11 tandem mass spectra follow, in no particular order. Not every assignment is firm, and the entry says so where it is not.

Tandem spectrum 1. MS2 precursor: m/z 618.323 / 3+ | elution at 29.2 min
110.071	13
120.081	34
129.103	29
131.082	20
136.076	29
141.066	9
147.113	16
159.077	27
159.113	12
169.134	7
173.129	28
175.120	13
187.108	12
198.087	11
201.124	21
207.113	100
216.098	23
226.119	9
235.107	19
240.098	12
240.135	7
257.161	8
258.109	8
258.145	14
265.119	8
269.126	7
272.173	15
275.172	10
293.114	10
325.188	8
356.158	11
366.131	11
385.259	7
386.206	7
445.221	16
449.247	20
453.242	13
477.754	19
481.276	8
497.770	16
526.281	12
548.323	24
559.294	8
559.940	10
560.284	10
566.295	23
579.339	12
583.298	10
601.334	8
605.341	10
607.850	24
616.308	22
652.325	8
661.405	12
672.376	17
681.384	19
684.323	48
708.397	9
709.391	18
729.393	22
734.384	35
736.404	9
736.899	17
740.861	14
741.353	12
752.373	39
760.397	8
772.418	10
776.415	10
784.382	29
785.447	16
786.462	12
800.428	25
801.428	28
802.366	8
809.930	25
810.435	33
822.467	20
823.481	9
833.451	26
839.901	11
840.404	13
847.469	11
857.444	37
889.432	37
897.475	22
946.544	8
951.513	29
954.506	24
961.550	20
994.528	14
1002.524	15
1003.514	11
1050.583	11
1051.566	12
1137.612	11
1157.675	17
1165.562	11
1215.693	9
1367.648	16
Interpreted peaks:
175.120	y1 +R
272.173	y2 +P
385.259	y3 +L
548.323	y4 +Y
661.405	y5 +I
833.451	y6 +D(cam)
961.550	y7 +K
481.276	y7^2+
1157.675	y9 +PV
579.339	y9^2+
607.850	y10^2+ +G
681.384	y11^2+ +F
809.930	y13^2+ +EQ
235.107	b2 +SF
672.376	y11-18^2+
736.404	y12-18^2+
736.899	y12-17^2+
801.428	y13-17^2+
1002.524	b9-18
207.113	a2
120.081	immonium F
136.076	immonium Y
810.435	y13^2+ isotope
Proposed peptide: SFEQFGPVKD(cam)IYLPR
Chance of being right: 0.75
Other candidates: something unlisted (0.25)

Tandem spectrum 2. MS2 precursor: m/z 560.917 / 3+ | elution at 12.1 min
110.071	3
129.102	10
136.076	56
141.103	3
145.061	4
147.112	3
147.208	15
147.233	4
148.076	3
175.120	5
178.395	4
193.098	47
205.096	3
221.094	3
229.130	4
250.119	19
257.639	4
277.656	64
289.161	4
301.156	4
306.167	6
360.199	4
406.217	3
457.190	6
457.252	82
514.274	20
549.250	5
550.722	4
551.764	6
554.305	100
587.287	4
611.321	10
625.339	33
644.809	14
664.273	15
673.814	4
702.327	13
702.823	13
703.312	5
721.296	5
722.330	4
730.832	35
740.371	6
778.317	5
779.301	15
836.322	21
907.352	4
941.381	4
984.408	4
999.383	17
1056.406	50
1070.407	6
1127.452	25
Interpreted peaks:
175.120	y1 +R
360.199	y3 +QG
457.252	y4 +P
229.130	y4^2+
554.305	y5 +P
277.656	y5^2+
625.339	y6 +A
740.371	y7 +D
587.287	y11^2+
644.809	y12^2+ +D
730.832	y13^2+ +D(cam)
221.094	b2 +GY
664.273	b5 +D(cam)DR
721.296	b6 +G
778.317	b7 +G
941.381	b8 +Y
1056.406	b9 +D
1127.452	b10 +A
722.330	y13-17^2+
193.098	a2
136.076	immonium Y
Proposed peptide: GYD(cam)DRGGYDAPPQGR
Chance of being right: 0.70
Other candidates: something unlisted (0.30)

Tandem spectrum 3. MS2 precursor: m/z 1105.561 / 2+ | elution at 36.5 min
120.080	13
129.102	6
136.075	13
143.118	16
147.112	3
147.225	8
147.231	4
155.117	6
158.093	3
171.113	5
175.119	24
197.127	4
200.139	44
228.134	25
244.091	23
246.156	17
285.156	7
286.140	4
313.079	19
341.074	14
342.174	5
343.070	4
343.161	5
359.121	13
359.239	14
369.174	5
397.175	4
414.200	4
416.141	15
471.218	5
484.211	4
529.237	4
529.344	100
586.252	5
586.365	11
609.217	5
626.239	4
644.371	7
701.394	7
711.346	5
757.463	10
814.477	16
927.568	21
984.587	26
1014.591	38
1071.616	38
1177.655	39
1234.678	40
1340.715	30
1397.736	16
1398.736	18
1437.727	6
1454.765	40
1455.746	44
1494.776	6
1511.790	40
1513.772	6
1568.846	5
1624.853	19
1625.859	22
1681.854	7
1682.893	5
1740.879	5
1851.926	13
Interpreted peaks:
175.119	y1 +R
246.156	y2 +A
359.239	y3 +I
529.344	y5 +GL
701.394	y6 +D(cam)
814.477	y7 +I
927.568	y8 +L
984.587	y9 +G
1071.616	y10 +S
1234.678	y11 +Y
1397.736	y12 +Y
1511.790	y13 +N
1624.853	y14 +I
171.113	b2 +GI
285.156	b3 +N
414.200	b4 +E
586.252	b6 +DG
158.093	y1-17
397.175	b4-17
143.118	a2
200.139	internal IN-28
228.134	internal IN
244.091	internal NE
286.140	internal ID(cam)
343.161	internal ID(cam)G
359.121	internal NED
416.141	internal NEDG
136.075	immonium Y
1398.736	y12 isotope
1625.859	y14 isotope
Proposed peptide: GINEDGINYYSGLID(cam)GLIAR
Chance of being right: 0.50
Other candidates: GINED(cam)GINYYSGLIDGLIAR (0.15); something unlisted (0.35)

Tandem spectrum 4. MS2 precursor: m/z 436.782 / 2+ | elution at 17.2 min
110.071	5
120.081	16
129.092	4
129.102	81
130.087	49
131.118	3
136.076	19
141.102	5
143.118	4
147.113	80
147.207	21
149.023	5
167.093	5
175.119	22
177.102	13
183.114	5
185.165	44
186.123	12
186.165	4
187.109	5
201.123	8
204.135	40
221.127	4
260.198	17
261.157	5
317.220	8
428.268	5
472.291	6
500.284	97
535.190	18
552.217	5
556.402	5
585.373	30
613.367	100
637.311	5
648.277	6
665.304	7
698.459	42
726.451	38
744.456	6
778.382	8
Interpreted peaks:
147.113	y1 +K
260.198	y2 +L
744.456	y6
500.284	b4
613.367	b5 +L
726.451	b6 +L
129.102	y1-18
130.087	y1-17
472.291	a4
585.373	a5
698.459	a6
428.268	prec-17^2+
Proposed peptide: KENKLLK
Chance of being right: 0.15
Other candidates: KSVANLLK (0.15); something unlisted (0.70)

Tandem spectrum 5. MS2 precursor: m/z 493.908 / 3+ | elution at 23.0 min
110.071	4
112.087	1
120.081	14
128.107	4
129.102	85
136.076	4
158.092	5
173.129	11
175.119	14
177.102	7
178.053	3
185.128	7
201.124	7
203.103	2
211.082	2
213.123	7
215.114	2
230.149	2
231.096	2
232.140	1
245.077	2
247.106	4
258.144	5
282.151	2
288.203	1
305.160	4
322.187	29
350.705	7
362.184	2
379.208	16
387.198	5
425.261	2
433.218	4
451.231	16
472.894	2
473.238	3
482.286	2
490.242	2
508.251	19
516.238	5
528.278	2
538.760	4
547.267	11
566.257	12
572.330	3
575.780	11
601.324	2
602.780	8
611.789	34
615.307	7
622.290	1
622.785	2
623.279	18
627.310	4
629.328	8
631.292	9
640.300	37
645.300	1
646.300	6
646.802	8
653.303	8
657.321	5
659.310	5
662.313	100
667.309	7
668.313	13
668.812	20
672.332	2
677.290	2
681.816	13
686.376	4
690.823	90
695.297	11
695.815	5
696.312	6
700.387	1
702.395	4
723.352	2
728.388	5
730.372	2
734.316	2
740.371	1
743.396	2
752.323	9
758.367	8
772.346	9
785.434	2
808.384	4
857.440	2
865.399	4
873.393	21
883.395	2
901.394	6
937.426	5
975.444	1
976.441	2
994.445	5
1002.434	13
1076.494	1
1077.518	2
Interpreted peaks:
175.119	y1 +R
322.187	y2 +F
508.251	y3 +E(cam)
623.279	y4 +D
752.323	y5 +E
865.399	y6 +L
994.445	y7 +E
575.780	y8^2+ +R
640.300	y9^2+ +E
690.823	y10^2+ +T
201.124	b2 +VT
615.307	b5 +ERE
728.388	b6 +L
857.440	b7 +E
653.303	b10^2+ +DE(cam)F
158.092	y1-17
305.160	y2-17
490.242	y3-18
734.316	y5-18
976.441	y7-18
631.292	y9-18^2+
681.816	y10-18^2+
173.129	a2
387.198	internal TER
516.238	internal TERE
528.278	internal EREL
112.087	immonium R-17
120.081	immonium F
Proposed peptide: VTERELEDE(cam)FR
Chance of being right: 0.35
Other candidates: VTERELED(cam)EFR (0.30); something unlisted (0.35)

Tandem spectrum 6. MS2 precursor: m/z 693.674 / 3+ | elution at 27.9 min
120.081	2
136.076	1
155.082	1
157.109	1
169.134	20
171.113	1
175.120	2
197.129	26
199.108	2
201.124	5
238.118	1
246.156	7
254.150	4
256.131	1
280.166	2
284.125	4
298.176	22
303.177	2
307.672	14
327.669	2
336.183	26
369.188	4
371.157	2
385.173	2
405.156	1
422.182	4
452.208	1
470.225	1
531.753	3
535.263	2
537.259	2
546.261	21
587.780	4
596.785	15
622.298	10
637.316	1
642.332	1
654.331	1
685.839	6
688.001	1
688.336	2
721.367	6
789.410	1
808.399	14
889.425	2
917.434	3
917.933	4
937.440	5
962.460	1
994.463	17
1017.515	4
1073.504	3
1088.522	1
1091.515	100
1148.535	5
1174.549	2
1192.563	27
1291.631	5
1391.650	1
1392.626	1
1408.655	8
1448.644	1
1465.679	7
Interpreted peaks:
175.120	y1 +R
246.156	y2 +A
336.183	y5^2+ +PRD(cam)
531.753	y8^2+ +FED
642.332	b6
789.410	b7 +F
1017.515	b9 +LD
1408.655	b12 +FED
917.434	b15^2+ +PRD(cam)
157.109	y1-18
654.331	y5-17
327.669	y5-17^2+
688.001	prec-17^3+
120.081	immonium F
136.076	immonium Y
688.336	prec-17^3+ isotope
917.933	b15^2+ isotope
Proposed peptide: RPPGYAFLDFEDPRD(cam)AR
Chance of being right: 0.35
Other candidates: something unlisted (0.65)

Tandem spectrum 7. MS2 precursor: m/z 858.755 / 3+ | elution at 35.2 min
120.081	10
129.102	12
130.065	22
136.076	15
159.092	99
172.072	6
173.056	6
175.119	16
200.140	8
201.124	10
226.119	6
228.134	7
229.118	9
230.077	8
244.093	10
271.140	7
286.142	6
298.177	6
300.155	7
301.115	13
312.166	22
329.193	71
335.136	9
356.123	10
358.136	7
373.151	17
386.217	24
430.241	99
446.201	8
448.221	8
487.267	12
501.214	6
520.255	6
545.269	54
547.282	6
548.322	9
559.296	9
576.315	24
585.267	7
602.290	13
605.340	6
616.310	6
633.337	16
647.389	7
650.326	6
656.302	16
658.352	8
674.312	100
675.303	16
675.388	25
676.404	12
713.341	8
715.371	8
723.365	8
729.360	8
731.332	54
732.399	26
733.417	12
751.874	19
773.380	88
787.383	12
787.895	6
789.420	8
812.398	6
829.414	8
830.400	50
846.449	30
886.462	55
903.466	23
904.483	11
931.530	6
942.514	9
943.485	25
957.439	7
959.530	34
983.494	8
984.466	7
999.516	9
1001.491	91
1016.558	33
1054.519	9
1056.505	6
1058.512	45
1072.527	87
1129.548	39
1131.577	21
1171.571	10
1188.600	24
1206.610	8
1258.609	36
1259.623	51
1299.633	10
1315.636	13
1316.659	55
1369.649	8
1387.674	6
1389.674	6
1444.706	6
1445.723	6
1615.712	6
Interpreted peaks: -
Proposed peptide: no reliable match

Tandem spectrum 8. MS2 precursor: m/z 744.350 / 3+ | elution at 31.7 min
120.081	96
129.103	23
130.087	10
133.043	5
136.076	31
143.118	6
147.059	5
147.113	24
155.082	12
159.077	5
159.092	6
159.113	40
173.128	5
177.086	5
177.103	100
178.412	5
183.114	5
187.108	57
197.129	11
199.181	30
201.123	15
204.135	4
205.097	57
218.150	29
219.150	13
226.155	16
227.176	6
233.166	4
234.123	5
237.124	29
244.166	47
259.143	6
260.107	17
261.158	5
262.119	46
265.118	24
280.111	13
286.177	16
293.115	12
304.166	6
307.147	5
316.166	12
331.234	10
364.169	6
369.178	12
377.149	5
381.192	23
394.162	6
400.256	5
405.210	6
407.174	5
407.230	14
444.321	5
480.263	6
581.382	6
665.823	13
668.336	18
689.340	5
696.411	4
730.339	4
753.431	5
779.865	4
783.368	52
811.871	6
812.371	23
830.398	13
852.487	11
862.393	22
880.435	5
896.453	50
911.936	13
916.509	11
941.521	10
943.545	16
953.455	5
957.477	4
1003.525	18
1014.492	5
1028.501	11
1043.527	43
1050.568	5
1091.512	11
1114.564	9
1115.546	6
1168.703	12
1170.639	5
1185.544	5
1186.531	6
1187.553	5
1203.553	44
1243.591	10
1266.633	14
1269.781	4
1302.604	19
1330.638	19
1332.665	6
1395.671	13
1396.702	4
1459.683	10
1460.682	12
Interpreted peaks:
147.113	y1 +K
218.150	y2 +A
331.234	y3 +L
444.321	y4 +L
581.382	y5 +H
753.431	y6 +D(cam)
852.487	y7 +V
1114.564	y9 +DM(ox)
1243.591	y10 +E
1330.638	y11 +S
665.823	y11^2+
1459.683	y12 +E
730.339	y12^2+
811.871	y13^2+ +Y
862.393	y14^2+ +T
911.936	y15^2+ +V
205.097	b2 +GF
262.119	b3 +G
129.103	y1-18
130.087	y1-17
201.123	y2-17
1266.633	y11-64
1395.671	y12-64
830.398	y14-64^2+
177.103	a2
234.123	a3
304.166	internal GFV
394.162	internal TYE
405.210	internal GFVT
120.081	immonium F
136.076	immonium Y
1460.682	y12 isotope
Proposed peptide: GFGFVTYESEDM(ox)VD(cam)HLLAK
Chance of being right: 0.60
Other candidates: GFGFVTYESEDM(ox)VDH(cam)LLAK (0.05); GFGFVTYESED(cam)M(ox)VDHLLAK (0.05); something unlisted (0.30)

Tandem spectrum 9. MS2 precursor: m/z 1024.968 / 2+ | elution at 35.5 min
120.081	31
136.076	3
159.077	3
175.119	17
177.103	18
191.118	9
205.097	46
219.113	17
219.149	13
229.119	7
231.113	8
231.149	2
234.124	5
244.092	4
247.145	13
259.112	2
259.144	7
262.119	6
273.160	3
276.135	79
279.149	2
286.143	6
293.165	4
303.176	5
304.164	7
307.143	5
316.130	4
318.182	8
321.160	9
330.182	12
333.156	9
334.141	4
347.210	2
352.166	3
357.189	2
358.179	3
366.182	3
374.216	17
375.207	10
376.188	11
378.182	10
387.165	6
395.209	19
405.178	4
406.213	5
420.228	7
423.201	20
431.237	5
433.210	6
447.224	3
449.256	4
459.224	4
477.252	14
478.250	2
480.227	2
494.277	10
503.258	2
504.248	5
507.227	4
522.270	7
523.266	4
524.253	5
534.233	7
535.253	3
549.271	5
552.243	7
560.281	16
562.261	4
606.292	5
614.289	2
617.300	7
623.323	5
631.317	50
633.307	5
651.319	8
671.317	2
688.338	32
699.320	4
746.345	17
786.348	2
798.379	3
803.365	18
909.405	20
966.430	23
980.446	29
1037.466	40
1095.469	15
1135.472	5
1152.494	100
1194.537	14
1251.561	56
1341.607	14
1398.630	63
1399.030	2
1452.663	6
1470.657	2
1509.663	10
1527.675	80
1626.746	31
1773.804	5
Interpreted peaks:
175.119	y1 +R
303.176	y2 +Q
374.216	y3 +A
503.258	y4 +E
560.281	y5 +G
631.317	y6 +A
803.365	y7 +D(cam)
966.430	y8 +Y
1037.466	y9 +A
1152.494	y10 +D
1251.561	y11 +V
1398.630	y12 +F
1527.675	y13 +E
1626.746	y14 +V
1773.804	y15 +F
205.097	b2 +GF
276.135	b3 +A
423.201	b4 +F
522.270	b5 +V
651.319	b6 +E
798.379	b7 +F
357.189	y3-17
614.289	y6-17
1135.472	y10-17
1509.663	y13-18
633.307	b6-18
177.103	a2
395.209	a4
494.277	a5
623.323	a6
191.118	internal FA-28
219.113	internal FA
219.149	internal FV-28
229.119	internal VE
244.092	internal D(cam)A
247.145	internal FV
286.143	internal VDA
318.182	internal AFV
358.179	internal FVE-18
366.182	internal FAF
376.188	internal FVE
433.210	internal FVDA
447.224	internal AFVE
120.081	immonium F
136.076	immonium Y
Proposed peptide: GFAFVEFVDAYD(cam)AGEAQR
Chance of being right: 0.55
Other candidates: GFAFVEFVD(cam)AYDAGEAQR (0.10); GFAFVEFVDAYDAGE(cam)AQR (0.05); something unlisted (0.30)

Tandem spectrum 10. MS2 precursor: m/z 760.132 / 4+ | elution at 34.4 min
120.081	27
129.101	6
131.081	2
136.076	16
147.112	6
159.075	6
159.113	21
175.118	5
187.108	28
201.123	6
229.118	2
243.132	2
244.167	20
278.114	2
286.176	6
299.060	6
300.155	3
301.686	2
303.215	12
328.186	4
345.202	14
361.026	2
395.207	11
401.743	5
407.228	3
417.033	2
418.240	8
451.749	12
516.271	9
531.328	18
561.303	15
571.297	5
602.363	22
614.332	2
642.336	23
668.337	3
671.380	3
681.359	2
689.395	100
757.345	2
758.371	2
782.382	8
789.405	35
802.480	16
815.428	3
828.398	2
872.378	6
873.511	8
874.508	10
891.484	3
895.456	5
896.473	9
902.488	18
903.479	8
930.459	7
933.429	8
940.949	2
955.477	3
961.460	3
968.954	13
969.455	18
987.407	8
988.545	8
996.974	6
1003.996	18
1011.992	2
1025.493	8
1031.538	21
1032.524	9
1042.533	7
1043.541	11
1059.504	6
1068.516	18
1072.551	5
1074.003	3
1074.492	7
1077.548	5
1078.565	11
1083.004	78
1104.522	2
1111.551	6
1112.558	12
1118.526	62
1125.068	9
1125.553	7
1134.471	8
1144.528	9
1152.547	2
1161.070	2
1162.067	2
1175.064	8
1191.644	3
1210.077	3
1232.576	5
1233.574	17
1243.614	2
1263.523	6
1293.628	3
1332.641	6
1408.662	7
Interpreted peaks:
147.112	y1 +K
303.215	y2 +R
418.240	y3 +D
531.328	y4 +L
602.363	y5 +A
301.686	y5^2+
689.395	y6 +S
345.202	y6^2+
802.480	y7 +I
401.743	y7^2+
873.511	y8 +A
988.545	y9 +D
815.428	y14^2+
930.459	y16^2+ +DD
1003.996	y17^2+ +F
1068.516	y18^2+ +E
1125.068	y19^2+ +L
571.297	b5
642.336	b6 +A
789.405	b7 +F
395.207	b7^2+
902.488	b8 +L
451.749	b8^2+
1031.538	b9 +E
516.271	b9^2+
1293.628	b11 +FD
1408.662	b12 +D
933.429	b15^2+ +ERD(cam)
968.954	b16^2+ +A
1025.493	b17^2+ +L
1083.004	b18^2+ +D
1118.526	b19^2+ +A
1175.064	b20^2+ +I
129.101	y1-18
671.380	y6-18
1059.504	y18-18^2+
1074.003	b18-18^2+
1074.492	b18-17^2+
1210.077	b21-17^2+
131.081	internal SA-28
159.075	internal SA
201.123	internal IS
229.118	internal LD
300.155	internal ALD
120.081	immonium F
136.076	immonium Y
969.455	b16^2+ isotope
Proposed peptide: RPPGYAFLEFDDERD(cam)ALDAISALDRK
Chance of being right: 0.40
Other candidates: RPPGYAFLEFDDE(cam)RDALDAISALDRK (0.30); something unlisted (0.30)

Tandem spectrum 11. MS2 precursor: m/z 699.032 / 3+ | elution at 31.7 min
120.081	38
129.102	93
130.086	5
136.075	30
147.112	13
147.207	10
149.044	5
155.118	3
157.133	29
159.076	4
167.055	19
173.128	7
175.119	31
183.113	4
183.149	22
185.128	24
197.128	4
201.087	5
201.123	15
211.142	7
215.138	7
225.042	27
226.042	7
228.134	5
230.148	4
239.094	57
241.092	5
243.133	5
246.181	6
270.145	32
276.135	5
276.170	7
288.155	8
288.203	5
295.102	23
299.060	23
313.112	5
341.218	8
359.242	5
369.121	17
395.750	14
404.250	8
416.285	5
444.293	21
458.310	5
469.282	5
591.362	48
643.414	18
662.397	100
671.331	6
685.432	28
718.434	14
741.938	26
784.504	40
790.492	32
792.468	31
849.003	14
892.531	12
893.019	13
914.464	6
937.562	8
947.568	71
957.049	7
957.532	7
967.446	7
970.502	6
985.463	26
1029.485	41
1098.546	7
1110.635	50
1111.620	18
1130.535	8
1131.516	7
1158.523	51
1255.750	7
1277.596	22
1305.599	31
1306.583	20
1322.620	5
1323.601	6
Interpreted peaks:
175.119	y1 +R
288.203	y2 +L
444.293	y4 +GV
591.362	y5 +F
662.397	y6 +A
790.492	y7 +K
395.750	y7^2+
937.562	y8 +F
469.282	y8^2+
201.123	b2 +VT
914.464	b7
1029.485	b8 +D
1158.523	b9 +E
1305.599	b10 +F
183.113	b2-18
173.128	a2
1130.535	a9
1277.596	a10
276.135	internal AFG
120.081	immonium F
Proposed peptide: VTERELE(cam)DEFKAFGVLR
Chance of being right: 0.25
Other candidates: VTE(cam)RELEDEFKAFGVLR (0.20); VTERE(cam)LEDEFKAFGVLR (0.20); VTERELED(cam)EFKAFGVLR (0.05); something unlisted (0.30)

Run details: Material from Arabidopsis thaliana was analysed. Experimental condition: strain: Col-0; extract: anti-FLAG immunoprecipitation of pupylated proteins. The protein sample was treated with trypsin for digestion. The instrument in this experiment was Orbitrap Fusion Lumos; ions were fragmented by HCD.